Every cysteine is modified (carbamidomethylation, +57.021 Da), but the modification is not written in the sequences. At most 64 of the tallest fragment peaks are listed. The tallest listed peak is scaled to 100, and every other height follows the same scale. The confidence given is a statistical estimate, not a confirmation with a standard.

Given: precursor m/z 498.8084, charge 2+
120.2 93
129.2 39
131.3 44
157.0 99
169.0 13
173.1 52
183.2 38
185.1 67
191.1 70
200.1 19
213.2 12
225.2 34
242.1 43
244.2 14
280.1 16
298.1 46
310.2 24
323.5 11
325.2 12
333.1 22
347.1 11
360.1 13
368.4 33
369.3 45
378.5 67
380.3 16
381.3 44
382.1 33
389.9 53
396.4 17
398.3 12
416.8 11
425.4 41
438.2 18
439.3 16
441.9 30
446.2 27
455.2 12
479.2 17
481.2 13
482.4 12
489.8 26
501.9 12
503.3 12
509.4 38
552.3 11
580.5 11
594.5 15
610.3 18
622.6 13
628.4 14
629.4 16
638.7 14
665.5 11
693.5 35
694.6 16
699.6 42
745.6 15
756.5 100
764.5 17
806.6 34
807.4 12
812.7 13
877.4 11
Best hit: SPIAKPVIAT
Conf.: high
Modifications: none
Theoretical neutral mass: 995.6015 Da
Protein: Uncharacterized protein (BK022_07870, A0A1S1P7I6)
Location: 74-83
Organism: Methylorubrum extorquens
Measured neutral mass: 995.602 Da
Marked peaks: y1 = 120.2, y2 = 191.1, y6 = 628.4, y7 = 699.6, y8 = 812.7, b2 = 185.1, b3 = 298.1, b4 = 369.3, b6 = 594.5, b7 = 693.5, b8 = 806.6, b3-H2O = 280.1, a2 = 157.0, prec-H2O++ = 489.8, b7 13C = 694.6, b8 13C = 807.4

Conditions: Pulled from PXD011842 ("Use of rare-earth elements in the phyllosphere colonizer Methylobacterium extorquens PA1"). The origin of the sample is Methylorubrum extorquens PA1. Sample conditions: strain: PA1; material: bacterial cells. enzyme=trypsin. Spectra were acquired by HCD fragmentation; the instrument was Orbitrap Fusion. Fragment masses are of low resolution, good to about 0.5 m/z.